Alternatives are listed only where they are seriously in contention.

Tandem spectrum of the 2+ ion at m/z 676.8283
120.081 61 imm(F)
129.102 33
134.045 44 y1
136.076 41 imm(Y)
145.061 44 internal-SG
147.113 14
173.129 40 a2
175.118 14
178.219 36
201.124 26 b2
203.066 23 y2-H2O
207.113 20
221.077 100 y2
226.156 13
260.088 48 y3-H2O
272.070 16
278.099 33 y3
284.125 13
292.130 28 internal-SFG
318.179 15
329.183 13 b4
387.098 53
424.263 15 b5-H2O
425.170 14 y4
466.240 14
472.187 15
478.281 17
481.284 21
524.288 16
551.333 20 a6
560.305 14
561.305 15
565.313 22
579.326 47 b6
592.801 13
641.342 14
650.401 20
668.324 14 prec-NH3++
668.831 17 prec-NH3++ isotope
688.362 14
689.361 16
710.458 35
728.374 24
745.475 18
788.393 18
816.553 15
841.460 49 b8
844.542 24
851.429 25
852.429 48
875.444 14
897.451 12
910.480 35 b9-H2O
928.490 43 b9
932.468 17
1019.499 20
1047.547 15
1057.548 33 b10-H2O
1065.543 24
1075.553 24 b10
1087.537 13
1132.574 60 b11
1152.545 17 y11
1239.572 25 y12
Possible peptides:
  LSGALHVYSFGSD 0.99
Molecular formula: C61H89N15O20; Theoretical neutral mass: 1351.6408 Da; Precursor error: +0.9 ppm; Matched intensity: 55%; Bond coverage: 9 of 12; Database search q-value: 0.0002

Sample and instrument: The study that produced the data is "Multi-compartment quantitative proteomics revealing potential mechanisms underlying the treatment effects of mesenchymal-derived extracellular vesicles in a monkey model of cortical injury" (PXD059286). Material from Macaca mulatta was analysed. Sample details: material: depleted plasma; health: cortical injury of primary motor cortex; time: 14 days after injury (before second infusion). Protease: trypsin. Acquisition details: instrument Orbitrap Fusion Lumos, fragmentation HCD.